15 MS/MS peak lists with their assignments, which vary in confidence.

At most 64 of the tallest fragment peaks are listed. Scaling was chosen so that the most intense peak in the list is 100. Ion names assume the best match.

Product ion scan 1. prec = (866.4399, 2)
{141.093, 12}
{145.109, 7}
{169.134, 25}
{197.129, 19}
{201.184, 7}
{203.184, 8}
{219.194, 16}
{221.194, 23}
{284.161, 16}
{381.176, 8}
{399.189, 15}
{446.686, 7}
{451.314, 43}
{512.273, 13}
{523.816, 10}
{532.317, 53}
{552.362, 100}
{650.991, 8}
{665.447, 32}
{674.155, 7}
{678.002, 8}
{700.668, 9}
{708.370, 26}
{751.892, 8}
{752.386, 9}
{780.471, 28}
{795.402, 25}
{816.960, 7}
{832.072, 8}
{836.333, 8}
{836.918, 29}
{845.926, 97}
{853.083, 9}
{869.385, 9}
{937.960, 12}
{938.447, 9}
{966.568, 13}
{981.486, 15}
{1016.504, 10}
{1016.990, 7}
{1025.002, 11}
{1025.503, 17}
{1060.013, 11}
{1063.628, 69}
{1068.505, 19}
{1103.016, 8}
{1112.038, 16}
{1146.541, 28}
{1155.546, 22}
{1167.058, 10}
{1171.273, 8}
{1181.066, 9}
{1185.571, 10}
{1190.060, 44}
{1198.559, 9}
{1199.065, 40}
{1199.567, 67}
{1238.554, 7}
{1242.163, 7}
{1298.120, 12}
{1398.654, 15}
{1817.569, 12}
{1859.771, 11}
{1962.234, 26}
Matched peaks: 451.314 is y(1); 552.362 is y(2); 665.447 is y(3); 780.471 is y(4); 966.568 is y(6)
Suggested sequence: [+304.2054]-T[+79.9663]VT[+79.9663]VSDLTK[+304.2054] (prob. 0.75) / [+304.2054]-TVT[+79.9663]VS[+79.9663]DLTK[+304.2054] (prob. 0.15) / [+304.2054]-T[+79.9663]VTVS[+79.9663]DLTK[+304.2054] (prob. 0.10)
The fragments leave the site open.

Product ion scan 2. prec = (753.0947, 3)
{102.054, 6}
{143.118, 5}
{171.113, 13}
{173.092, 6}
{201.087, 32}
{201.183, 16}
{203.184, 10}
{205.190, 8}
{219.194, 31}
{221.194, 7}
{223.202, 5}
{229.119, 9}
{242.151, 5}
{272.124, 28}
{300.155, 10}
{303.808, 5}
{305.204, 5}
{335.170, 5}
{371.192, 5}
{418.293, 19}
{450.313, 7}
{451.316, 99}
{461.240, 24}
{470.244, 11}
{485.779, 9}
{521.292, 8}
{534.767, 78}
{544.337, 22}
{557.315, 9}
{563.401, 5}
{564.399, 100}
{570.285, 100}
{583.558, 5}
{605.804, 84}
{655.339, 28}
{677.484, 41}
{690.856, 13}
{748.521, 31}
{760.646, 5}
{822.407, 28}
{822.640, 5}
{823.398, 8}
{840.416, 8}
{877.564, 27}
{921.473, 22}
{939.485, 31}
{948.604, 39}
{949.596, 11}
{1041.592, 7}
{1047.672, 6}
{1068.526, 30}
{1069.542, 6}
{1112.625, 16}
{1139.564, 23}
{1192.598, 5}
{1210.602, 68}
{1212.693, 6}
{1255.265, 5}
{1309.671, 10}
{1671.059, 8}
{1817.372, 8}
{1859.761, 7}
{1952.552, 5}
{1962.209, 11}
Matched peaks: 102.054 is imm(E); 143.118 is internal AV-CO; 171.113 is internal AV; 173.092 is internal EA-CO; 201.087 is internal EA; 229.119 is internal VE; 242.151 is internal AAV; 272.124 is internal EAA; 300.155 is internal VEA; 371.192 is internal VEAA; 418.293 is b(1); 451.316 is y(1); 544.337 is b(3)-H3PO4; 564.399 is y(2); 677.484 is y(3); 748.521 is y(4); 822.407 is b(5)-H2O; 823.398 is b(5)-H2O 13C; 840.416 is b(5); 877.564 is y(5); 921.473 is b(6)-H2O; 939.485 is b(6); 948.604 is y(6); 949.596 is y(6) 13C; 1041.592 is b(8)-H3PO4; 1047.672 is y(7); 1068.526 is b(7); 1069.542 is b(7) 13C; 1112.625 is b(9)-H3PO4; 1139.564 is b(8); 1192.598 is b(9)-H2O; 1210.602 is b(9); 1309.671 is b(10)
Suggested sequence: [+304.2054]-IGS[+79.9663]PTVEAAVAEALLK[+304.2054] (prob. 0.99)
Calculated mass: 2256.2592 Da; Share of listed intensity explained: 59%; Order taken from the database: G2-T5

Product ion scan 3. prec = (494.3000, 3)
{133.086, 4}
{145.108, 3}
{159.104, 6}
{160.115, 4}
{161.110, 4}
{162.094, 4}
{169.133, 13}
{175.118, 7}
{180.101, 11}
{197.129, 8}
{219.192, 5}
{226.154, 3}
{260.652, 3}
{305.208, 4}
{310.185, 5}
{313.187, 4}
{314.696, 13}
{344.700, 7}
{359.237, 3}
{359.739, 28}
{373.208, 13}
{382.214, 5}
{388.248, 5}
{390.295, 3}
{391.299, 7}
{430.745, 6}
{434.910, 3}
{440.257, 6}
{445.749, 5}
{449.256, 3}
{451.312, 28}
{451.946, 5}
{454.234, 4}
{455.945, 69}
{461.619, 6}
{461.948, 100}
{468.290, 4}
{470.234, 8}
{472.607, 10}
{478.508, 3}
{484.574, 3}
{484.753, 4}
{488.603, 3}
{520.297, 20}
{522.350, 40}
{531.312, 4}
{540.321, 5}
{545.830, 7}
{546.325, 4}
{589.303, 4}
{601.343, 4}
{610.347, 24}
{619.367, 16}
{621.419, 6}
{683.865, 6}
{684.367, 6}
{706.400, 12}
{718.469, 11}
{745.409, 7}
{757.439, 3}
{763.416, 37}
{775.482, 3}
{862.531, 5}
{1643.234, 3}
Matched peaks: 305.208 is whole tag; 359.739 is y(4)^2+; 388.248 is y(5)^2+; 449.256 is b(2); 451.312 is y(1); 520.297 is b(3); 522.350 is y(2); 601.343 is b(4)-H2O; 619.367 is b(4); 621.419 is y(3); 706.400 is b(5); 718.469 is y(4); 745.409 is b(6)-H2O; 763.416 is b(6); 775.482 is y(5); 862.531 is y(6)
Suggested sequence: [+304.2054]-GSAVSGPVAK[+304.2054] (prob. 0.99)
Calculated mass: 1479.8871 Da; Share of listed intensity explained: 34%; Order taken from the database: G1-S2

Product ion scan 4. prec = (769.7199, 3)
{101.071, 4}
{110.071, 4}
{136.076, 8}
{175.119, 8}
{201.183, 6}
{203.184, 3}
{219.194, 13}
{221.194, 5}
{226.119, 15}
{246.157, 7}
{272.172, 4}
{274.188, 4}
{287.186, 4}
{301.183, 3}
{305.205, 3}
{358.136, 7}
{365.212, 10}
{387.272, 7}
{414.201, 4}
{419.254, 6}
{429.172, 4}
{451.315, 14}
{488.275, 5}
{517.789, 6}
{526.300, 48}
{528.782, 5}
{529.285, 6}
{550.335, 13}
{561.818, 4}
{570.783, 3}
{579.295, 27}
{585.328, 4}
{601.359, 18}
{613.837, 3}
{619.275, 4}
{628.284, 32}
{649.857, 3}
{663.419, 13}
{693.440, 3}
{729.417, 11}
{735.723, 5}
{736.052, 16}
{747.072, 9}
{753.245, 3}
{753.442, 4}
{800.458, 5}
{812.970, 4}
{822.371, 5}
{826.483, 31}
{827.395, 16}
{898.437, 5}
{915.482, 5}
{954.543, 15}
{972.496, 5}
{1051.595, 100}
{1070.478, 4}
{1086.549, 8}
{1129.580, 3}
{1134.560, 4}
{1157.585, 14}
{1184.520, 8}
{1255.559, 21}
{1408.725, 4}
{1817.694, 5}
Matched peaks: 101.071 is imm(Q); 136.076 is imm(Y); 175.119 is y(1); 226.119 is internal PQ; 274.188 is y(2); 358.136 is internal ADGN; 387.272 is y(3); 419.254 is b(1); 488.275 is b(2)-H3PO4; 517.789 is y(8)-NH3^2+; 526.300 is y(8)^2+; 550.335 is y(4); 561.818 is y(9)^2+; 601.359 is b(3)-H3PO4; 663.419 is y(5); 729.417 is b(4)-H3PO4; 800.458 is b(5)-H3PO4; 826.483 is y(6); 827.395 is b(4); 898.437 is b(5); 915.482 is b(6)-H3PO4; 954.543 is y(7); 972.496 is b(7)-H3PO4; 1051.595 is y(8); 1070.478 is b(7); 1086.549 is b(8)-H3PO4; 1157.585 is b(9)-H3PO4; 1184.520 is b(8); 1255.559 is b(9); 1408.725 is y(12)
Suggested sequence: [+304.2054]-NS[+79.9663]LQADGNAPQYLYIVR selected as M+1 (prob. 0.99)
Calculated mass: 2305.1411 Da; Share of listed intensity explained: 64%; Order taken from the database: S2-Q4, D6-G7

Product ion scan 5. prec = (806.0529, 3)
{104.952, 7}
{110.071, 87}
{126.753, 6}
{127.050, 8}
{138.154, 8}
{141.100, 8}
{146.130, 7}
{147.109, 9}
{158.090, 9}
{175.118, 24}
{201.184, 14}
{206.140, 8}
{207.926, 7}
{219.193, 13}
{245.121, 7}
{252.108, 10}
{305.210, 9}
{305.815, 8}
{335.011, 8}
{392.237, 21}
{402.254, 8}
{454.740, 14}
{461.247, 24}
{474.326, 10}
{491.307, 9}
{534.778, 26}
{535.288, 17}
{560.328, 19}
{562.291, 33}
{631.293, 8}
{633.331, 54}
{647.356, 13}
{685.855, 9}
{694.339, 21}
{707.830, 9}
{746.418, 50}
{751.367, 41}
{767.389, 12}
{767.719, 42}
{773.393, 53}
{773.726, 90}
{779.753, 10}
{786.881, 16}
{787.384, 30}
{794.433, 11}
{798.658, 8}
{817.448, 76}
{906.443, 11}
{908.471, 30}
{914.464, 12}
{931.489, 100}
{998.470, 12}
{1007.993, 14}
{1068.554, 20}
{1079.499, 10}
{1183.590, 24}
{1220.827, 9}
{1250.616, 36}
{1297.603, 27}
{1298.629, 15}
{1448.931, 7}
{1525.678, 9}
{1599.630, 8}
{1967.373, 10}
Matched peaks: 110.071 is imm(H); 158.090 is y(1)-NH3; 175.118 is y(1); 245.121 is y(2)-NH3; 252.108 is internal HN; 305.210 is whole tag; 392.237 is b(1); 461.247 is y(4); 491.307 is b(2); 534.778 is y(10)^2+; 535.288 is y(10)^2+ 13C; 560.328 is b(3)-H3PO4; 562.291 is y(5); 633.331 is y(6); 647.356 is b(4)-H3PO4; 694.339 is b(10)-H3PO4^2+; 746.418 is y(7); 751.367 is b(11)-H3PO4^2+; 773.393 is precursor-H3PO4^3+; 773.726 is precursor-H3PO4^3+ 13C; 786.881 is b(12)-H3PO4^2+; 794.433 is b(5)-H3PO4; 817.448 is y(8); 908.471 is b(6)-H3PO4; 914.464 is y(9)-NH3; 931.489 is y(9); 1068.554 is y(10); 1183.590 is y(11); 1250.616 is b(9)-H3PO4; 1297.603 is y(12)
Suggested sequence: [+304.2054]-SVS[+79.9663]SFNLNDHNALATAQSR (prob. 0.75) / [+304.2054]-SVSS[+79.9663]FNLNDHNALATAQSR (prob. 0.20)
The fragments leave the site open.

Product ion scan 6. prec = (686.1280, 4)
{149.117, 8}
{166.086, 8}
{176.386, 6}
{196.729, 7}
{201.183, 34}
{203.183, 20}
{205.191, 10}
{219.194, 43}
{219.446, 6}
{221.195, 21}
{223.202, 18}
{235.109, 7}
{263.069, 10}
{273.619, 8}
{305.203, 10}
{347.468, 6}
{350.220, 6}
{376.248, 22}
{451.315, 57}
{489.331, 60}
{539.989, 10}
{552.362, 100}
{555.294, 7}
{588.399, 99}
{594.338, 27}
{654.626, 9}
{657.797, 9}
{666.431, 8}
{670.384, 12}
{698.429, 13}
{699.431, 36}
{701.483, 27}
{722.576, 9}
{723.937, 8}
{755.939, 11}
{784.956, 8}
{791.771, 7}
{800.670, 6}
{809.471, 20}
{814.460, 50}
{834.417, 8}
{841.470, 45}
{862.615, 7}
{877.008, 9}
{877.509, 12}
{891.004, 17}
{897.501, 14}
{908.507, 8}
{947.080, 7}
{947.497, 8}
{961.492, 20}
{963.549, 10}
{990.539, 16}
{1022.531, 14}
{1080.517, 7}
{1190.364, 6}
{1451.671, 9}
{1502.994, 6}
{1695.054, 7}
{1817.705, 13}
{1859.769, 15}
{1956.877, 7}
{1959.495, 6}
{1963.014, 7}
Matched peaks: 263.069 is internal M[+15.9949]D; 350.220 is y(3)^2+; 376.248 is b(1); 451.315 is y(1); 489.331 is b(2); 552.362 is y(2); 588.399 is b(3); 698.429 is b(7)^2+; 699.431 is y(3); 701.483 is b(4); 755.939 is b(8)^2+; 814.460 is y(4); 841.470 is b(10)^2+; 891.004 is b(11)^2+; 897.501 is y(5)-CH4SO; 947.497 is y(11)^2+; 961.492 is y(5); 963.549 is b(6)
Suggested sequence: [+304.2054]-ALVIM[+15.9949]DK[+304.2054]DGNVM[+15.9949]DFTK[+304.2054] (prob. 0.99)
Calculated mass: 2740.4908 Da; Share of listed intensity explained: 54%; Order taken from the database: G9-N10

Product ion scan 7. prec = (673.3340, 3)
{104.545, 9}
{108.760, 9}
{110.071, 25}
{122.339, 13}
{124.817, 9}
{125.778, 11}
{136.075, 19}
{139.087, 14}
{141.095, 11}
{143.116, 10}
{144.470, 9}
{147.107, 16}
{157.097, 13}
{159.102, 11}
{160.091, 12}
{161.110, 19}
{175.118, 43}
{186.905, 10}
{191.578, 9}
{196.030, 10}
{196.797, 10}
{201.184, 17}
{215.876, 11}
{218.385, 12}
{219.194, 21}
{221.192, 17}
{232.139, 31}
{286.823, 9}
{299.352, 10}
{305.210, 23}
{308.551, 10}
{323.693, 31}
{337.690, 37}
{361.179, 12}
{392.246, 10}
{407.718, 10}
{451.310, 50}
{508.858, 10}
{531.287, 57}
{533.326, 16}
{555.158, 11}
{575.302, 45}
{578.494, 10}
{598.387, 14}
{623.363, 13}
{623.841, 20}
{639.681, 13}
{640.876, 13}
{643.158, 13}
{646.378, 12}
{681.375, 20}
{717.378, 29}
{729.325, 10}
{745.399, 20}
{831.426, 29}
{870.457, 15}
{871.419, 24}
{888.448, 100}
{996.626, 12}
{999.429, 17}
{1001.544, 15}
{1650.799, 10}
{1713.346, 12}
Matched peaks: 175.118 is y(1); 232.139 is y(2); 305.210 is whole tag; 361.179 is y(3); 392.246 is b(1); 531.287 is y(5); 575.302 is b(3)-H3PO4; 717.378 is y(7); 745.399 is b(5)-H3PO4; 831.426 is y(8); 870.457 is y(9)-H2O; 871.419 is y(9)-NH3; 888.448 is y(9); 999.429 is b(7)-H2O; 1001.544 is y(10)
Suggested sequence: [+304.2054]-SNS[+79.9663]VASSIGNSVAVEGR (prob. 0.95)
Calculated mass: 2016.9784 Da; Share of listed intensity explained: 40%; Order taken from the database: N2-S7, S11-V12, A13-V14

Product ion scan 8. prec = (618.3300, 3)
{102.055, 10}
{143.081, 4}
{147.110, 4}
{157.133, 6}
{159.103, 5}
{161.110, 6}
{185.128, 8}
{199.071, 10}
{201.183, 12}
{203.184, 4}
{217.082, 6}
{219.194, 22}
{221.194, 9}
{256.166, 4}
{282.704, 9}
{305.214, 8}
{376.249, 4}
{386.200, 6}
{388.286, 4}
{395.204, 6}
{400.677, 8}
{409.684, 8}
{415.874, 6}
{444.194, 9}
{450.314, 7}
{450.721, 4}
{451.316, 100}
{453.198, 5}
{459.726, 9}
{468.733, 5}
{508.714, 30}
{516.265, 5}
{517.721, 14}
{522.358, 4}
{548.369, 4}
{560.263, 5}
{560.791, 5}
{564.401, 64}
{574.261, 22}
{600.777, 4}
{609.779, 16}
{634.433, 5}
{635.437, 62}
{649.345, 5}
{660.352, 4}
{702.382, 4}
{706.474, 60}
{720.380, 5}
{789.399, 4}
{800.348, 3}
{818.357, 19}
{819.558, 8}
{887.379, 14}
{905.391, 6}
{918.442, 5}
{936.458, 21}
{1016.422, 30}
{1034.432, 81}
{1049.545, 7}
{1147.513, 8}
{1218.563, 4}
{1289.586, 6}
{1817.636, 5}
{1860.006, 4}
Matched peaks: 102.055 is imm(E); 143.081 is internal AA; 157.133 is internal IA-CO; 185.128 is internal IA; 199.071 is internal SE-H2O; 217.082 is internal SE; 256.166 is internal IAA; 282.704 is y(2)^2+; 305.214 is whole tag; 451.316 is y(1); 564.401 is y(2); 635.437 is y(3); 649.345 is b(4)-H3PO4; 706.474 is y(4); 720.380 is b(5)-H3PO4; 800.348 is b(5)-H2O; 818.357 is b(5); 819.558 is y(5); 887.379 is b(6)-H2O; 905.391 is b(6); 936.458 is b(7)-H3PO4; 1016.422 is b(7)-H2O; 1034.432 is b(7); 1049.545 is b(8)-H3PO4; 1147.513 is b(8); 1218.563 is b(9); 1289.586 is b(10)
Suggested sequence: [+304.2054]-S[+79.9663]TSSASEIAALK[+304.2054] (prob. 0.35) / [+304.2054]-STS[+79.9663]SASEIAALK[+304.2054] (prob. 0.35) / [+304.2054]-ST[+79.9663]SSASEIAALK[+304.2054] (prob. 0.20) / [+304.2054]-STSS[+79.9663]ASEIAALK[+304.2054] (prob. 0.05)
The fragments leave the site open.

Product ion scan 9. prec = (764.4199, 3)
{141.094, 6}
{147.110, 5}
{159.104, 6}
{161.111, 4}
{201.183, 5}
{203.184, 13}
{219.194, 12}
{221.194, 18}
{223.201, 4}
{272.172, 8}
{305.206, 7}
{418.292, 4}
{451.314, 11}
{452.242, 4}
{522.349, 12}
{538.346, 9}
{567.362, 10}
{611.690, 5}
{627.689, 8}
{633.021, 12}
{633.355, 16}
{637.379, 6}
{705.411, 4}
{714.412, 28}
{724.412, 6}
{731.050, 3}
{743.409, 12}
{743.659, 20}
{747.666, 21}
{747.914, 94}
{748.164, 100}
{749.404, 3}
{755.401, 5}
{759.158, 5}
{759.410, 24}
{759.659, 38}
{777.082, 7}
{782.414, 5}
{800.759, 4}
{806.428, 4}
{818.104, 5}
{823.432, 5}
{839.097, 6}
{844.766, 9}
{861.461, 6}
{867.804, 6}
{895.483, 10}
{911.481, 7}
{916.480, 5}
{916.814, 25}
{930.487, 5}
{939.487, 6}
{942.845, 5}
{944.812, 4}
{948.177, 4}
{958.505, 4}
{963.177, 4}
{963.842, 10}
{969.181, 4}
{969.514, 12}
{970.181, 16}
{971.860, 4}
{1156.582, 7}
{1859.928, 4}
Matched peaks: none made
Suggested sequence: no reliable match

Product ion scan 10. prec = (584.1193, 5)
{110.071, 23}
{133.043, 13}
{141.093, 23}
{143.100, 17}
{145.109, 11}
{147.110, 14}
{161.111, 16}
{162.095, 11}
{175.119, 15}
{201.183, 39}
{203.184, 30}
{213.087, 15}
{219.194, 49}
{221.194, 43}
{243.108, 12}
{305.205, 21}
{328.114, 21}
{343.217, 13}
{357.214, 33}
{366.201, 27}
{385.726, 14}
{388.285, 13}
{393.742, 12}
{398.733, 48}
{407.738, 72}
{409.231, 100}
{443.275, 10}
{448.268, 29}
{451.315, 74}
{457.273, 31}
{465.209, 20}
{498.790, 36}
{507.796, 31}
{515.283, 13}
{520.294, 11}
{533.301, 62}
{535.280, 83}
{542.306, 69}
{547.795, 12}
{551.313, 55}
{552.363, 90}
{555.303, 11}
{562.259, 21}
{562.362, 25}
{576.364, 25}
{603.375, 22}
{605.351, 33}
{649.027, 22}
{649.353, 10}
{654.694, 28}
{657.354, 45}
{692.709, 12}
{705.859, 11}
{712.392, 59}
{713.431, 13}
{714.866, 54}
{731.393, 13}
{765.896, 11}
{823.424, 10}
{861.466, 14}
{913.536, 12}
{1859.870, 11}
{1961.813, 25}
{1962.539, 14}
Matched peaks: 110.071 is imm(H); 133.043 is imm(C(cam)); 213.087 is internal PD; 243.108 is internal NQ; 328.114 is internal PDD; 357.214 is b(4)^2+; 398.733 is b(5)-H2O^2+; 407.738 is b(5)^2+; 448.268 is b(6)-H2O^2+; 451.315 is y(1); 457.273 is b(6)^2+; 498.790 is b(7)-H2O^2+; 507.796 is b(7)^2+; 542.306 is b(8)-H2O^2+; 551.313 is b(8)^2+; 552.363 is y(2); 576.364 is b(3); 654.694 is b(13)^3+; 657.354 is b(10)^2+; 692.709 is b(14)^3+; 705.859 is b(11)-H2O^2+; 712.392 is y(3); 714.866 is b(11)^2+; 823.424 is y(4)-NH3; 861.466 is internal PDDTK[+304.2054]; 913.536 is b(6)
Suggested sequence: [+304.2054]-TIGHTVTSPDDTK[+304.2054]NQC[+57.0215]TK[+304.2054] selected as M+1 (prob. 0.95)
Calculated mass: 2914.5586 Da; Share of listed intensity explained: 50%; Order taken from the database: T1-G3, P9-D10, T12-K13

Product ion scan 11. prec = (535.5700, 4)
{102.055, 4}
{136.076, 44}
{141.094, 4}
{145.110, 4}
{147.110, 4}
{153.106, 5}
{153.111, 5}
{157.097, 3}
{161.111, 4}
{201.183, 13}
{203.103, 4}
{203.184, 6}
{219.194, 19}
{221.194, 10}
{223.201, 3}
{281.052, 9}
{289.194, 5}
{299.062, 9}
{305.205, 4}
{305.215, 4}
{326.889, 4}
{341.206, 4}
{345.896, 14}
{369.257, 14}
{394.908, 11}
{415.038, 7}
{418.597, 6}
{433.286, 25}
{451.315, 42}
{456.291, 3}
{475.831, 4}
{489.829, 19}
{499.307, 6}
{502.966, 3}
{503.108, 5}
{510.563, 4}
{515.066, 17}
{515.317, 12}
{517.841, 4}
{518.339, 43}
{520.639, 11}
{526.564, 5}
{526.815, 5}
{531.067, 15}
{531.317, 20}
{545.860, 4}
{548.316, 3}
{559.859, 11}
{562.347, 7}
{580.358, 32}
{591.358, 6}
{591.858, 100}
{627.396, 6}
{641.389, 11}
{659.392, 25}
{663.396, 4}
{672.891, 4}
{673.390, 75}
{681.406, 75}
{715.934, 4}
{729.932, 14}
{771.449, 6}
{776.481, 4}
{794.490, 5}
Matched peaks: 102.055 is imm(E); 136.076 is imm(Y); 305.215 is whole tag; 341.206 is y(3)^2+; 369.257 is b(1)^2+; 433.286 is b(2)^2+; 451.315 is y(1); 489.829 is b(3)^2+; 518.339 is b(4)^2+; 531.067 is precursor-H2O^4+; 531.317 is precursor-NH3^4+; 562.347 is y(2)-H2O; 580.358 is y(2); 591.858 is b(5)^2+; 663.396 is y(3)-H2O; 673.390 is b(6)^2+; 681.406 is y(3); 729.932 is b(7)^2+; 771.449 is b(8)-H2O^2+; 776.481 is y(4)-H2O; 794.490 is y(4)
Suggested sequence: [+304.2054]-K[+304.2054]QLGM[+15.9949]YLTEK[+304.2054] (prob. 0.99)
Calculated mass: 2138.2537 Da; Share of listed intensity explained: 64%; Order taken from the database: none

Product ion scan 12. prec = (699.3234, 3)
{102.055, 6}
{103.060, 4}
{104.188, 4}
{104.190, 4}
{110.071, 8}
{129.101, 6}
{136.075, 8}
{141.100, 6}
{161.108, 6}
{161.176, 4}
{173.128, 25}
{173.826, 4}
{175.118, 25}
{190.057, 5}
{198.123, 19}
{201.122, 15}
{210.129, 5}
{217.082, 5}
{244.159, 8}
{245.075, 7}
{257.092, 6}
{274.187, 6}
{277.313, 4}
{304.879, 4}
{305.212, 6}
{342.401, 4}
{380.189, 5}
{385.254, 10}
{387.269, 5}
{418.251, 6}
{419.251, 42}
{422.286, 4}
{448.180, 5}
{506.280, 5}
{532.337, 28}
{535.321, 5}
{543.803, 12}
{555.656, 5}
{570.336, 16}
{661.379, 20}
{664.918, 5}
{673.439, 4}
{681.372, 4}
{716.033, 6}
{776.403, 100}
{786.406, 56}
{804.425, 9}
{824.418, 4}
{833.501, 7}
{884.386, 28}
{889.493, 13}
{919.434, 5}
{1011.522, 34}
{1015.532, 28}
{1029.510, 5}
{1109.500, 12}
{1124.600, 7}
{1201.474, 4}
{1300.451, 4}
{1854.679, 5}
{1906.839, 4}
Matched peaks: 102.055 is imm(E); 175.118 is y(1); 217.082 is internal SE; 245.075 is internal ED; 274.187 is y(2); 305.212 is whole tag; 387.269 is y(3); 419.251 is b(1); 532.337 is b(2); 570.336 is y(5)-H3PO4; 661.379 is b(3); 776.403 is b(4); 786.406 is y(7)-H3PO4; 884.386 is y(7); 889.493 is b(5); 1015.532 is b(7)-H3PO4; 1109.500 is y(10)-H3PO4
Suggested sequence: [+304.2054]-NLEDIGS[+79.9663]VSENS[+79.9663]LVR (prob. 0.98)
Calculated mass: 2094.9543 Da; Share of listed intensity explained: 56%; Order taken from the database: G6-V8, S9-S12

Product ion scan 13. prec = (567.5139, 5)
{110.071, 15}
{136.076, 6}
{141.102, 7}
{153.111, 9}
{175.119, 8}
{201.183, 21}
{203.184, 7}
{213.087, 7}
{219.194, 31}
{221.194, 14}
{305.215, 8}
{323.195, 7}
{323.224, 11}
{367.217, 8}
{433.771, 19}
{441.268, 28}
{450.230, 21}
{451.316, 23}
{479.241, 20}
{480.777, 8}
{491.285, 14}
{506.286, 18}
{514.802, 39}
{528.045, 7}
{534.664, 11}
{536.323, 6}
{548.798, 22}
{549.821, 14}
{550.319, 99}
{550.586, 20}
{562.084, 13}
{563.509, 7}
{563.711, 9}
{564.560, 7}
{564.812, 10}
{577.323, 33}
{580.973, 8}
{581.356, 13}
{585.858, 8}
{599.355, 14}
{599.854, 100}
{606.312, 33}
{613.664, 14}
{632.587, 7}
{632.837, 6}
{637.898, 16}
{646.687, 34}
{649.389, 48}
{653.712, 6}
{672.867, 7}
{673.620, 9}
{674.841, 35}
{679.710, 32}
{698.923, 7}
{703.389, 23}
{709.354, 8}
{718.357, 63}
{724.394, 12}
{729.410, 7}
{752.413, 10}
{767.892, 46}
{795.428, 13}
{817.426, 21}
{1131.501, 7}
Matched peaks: none made
Suggested sequence: not identified

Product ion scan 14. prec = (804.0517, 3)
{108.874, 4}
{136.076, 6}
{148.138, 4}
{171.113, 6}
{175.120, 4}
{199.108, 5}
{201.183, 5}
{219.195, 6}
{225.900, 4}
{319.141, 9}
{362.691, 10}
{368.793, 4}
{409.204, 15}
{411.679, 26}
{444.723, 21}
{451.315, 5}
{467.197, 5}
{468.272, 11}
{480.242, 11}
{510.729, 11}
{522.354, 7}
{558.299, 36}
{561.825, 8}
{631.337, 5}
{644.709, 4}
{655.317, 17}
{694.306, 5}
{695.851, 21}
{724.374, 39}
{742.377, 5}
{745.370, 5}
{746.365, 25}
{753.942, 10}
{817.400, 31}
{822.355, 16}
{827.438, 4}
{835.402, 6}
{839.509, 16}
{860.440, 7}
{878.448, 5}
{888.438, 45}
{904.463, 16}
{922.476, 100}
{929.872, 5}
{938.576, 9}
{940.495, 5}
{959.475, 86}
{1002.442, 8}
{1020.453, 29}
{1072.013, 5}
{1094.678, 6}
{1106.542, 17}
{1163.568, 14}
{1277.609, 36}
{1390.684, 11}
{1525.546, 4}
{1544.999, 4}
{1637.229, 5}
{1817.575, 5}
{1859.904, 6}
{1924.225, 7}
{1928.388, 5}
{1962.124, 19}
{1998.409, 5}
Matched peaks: 136.076 is imm(Y); 171.113 is internal PT-CO; 175.120 is y(1); 199.108 is internal PT; 319.141 is internal FGN; 362.691 is y(7)-H3PO4^2+; 411.679 is y(7)^2+; 468.272 is b(1); 510.729 is y(9)^2+; 558.299 is y(5); 631.337 is b(2); 724.374 is y(7)-H3PO4; 746.365 is b(3); 817.400 is b(4); 822.355 is y(7); 860.440 is a(5); 888.438 is b(5); 922.476 is y(9)-H3PO4; 959.475 is b(6); 1002.442 is y(9)-H2O; 1020.453 is y(9); 1106.542 is b(7); 1163.568 is b(8); 1277.609 is b(9); 1390.684 is b(10)
Suggested sequence: [+304.2054]-YYDAAAFGNLPTPS[+79.9663]PTANR (prob. 0.99)
Calculated mass: 2409.1309 Da; Share of listed intensity explained: 66%; Order taken from the database: P11-T12, P13-S14, P15-N18

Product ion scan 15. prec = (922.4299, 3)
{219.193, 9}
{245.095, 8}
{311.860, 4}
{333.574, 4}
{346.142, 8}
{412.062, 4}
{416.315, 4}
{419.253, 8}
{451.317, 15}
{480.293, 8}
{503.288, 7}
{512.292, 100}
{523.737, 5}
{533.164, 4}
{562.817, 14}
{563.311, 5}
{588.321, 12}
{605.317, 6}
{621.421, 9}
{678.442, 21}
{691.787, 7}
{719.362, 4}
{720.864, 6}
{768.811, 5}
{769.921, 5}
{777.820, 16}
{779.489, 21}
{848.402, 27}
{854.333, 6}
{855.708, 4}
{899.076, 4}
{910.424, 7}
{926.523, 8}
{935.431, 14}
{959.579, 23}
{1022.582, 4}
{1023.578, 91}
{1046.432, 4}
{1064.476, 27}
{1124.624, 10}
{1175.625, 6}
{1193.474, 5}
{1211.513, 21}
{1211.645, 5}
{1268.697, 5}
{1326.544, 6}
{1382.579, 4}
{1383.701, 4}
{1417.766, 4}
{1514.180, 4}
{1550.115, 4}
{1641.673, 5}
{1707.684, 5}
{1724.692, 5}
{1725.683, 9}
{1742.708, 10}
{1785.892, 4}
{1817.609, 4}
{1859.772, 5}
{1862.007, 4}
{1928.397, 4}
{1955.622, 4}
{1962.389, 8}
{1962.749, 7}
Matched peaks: 245.095 is internal PM[+15.9949]; 346.142 is internal TPM[+15.9949]; 419.253 is b(1); 451.317 is y(1); 480.293 is y(7)-CH4SO^2+; 503.288 is y(7)-H2O^2+; 512.292 is y(7)^2+; 562.817 is y(8)^2+; 563.311 is y(8)^2+ 13C; 605.317 is b(3); 621.421 is y(3); 678.442 is y(4); 719.362 is b(4); 720.864 is y(12)^2+; 779.489 is y(5); 848.402 is b(5); 926.523 is y(6); 935.431 is b(6); 959.579 is y(7)-CH4SO; 1023.578 is y(7); 1064.476 is b(7); 1124.624 is y(8); 1211.513 is b(8); 1211.645 is y(9); 1382.579 is b(10); 1383.701 is y(11); 1641.673 is b(13); 1724.692 is b(14)-H2O; 1725.683 is b(14)-NH3; 1742.708 is b(14)
Suggested sequence: [+304.2054]-NADNESEM[+15.9949]NGN[+0.9840]GSTPM[+15.9949]TGGLK[+304.2054] (prob. 0.80) / [+304.2054]-NADNESEM[+15.9949]N[+0.9840]GNGSTPM[+15.9949]TGGLK[+304.2054] (prob. 0.10)

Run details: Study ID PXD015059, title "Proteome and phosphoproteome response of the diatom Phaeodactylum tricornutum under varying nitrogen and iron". The material is from Phaeodactylum tricornutum. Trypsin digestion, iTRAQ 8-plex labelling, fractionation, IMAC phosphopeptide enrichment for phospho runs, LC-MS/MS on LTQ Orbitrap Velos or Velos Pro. Instrument = LTQ Orbitrap Velos.